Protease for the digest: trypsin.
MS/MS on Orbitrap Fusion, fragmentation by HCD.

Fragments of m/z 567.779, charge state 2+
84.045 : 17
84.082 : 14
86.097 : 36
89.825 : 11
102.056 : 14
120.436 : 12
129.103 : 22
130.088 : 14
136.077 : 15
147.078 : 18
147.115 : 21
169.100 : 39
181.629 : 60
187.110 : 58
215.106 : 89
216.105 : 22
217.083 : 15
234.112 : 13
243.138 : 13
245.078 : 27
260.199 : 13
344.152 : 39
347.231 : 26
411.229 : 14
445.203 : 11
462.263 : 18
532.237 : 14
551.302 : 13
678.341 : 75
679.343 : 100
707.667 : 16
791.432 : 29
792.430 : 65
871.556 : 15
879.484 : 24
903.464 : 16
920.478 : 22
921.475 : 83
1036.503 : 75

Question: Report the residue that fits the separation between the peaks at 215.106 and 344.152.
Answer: Spacing 129.046 -> glutamate (E), residue mass 129.043.

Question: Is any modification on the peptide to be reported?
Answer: No, there is none to report.

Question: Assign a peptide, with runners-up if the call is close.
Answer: VDELSEDSIK
Confidence: secure, 99%

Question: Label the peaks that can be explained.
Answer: 84.045 = immonium E-18 | 84.082 = immonium K-17 | 86.097 = immonium L/I | 102.056 = immonium E | 129.103 = y1-18 | 130.088 = y1-17 | 147.115 = y1 | 187.110 = a2 | 215.106 = b2 | 260.199 = y2 | 344.152 = b3 | 347.231 = y3 | 462.263 = y4 | 678.341 = y6 | 791.432 = y7 | 920.478 = y8

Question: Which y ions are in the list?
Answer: y1, y2, y3, y4, y6, y7 and y8.

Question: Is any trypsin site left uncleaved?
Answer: No missed cleavages.

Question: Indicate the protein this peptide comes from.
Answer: CRAL-TRIO domain-containing protein (Q9FML7), residues 110 to 119; the same sequence is also encoded elsewhere (other genes: 3).